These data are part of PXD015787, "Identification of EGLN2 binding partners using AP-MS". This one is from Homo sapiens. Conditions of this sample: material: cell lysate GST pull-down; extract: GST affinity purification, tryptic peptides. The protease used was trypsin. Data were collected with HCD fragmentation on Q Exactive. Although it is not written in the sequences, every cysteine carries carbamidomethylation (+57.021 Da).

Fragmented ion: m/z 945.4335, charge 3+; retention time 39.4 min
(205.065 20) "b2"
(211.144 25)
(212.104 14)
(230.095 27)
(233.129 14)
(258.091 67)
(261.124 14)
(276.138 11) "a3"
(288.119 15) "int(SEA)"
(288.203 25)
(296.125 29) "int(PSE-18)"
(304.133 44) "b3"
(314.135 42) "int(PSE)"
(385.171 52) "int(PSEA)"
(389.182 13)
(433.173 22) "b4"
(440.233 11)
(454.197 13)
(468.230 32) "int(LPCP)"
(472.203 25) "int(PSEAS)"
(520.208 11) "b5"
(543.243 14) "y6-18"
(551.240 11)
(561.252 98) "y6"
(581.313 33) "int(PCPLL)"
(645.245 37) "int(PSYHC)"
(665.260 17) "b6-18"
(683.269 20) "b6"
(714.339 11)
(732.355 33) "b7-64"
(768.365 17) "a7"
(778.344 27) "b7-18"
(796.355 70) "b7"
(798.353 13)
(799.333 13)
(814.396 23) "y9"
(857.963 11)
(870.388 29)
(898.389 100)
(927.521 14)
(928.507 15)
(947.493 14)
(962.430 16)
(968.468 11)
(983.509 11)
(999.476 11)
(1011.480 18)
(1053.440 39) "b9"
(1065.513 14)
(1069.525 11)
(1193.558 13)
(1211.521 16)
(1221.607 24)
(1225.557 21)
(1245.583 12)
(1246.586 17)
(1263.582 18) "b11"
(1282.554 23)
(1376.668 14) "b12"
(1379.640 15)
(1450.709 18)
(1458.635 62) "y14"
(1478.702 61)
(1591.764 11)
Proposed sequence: M(ox)GVESYLPCPLLPSYHCPGVPSEASA
Posterior probability: 90%
Matched intensity: 51% | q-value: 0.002 | Species: Homo sapiens | Observed mass: 2833.279 Da | Specificity: one end was not made by the enzyme | Residues whose order the peaks leave open: M1-G2, P8-C9, P10-L11, P13-C17, P18-V20, P21-A26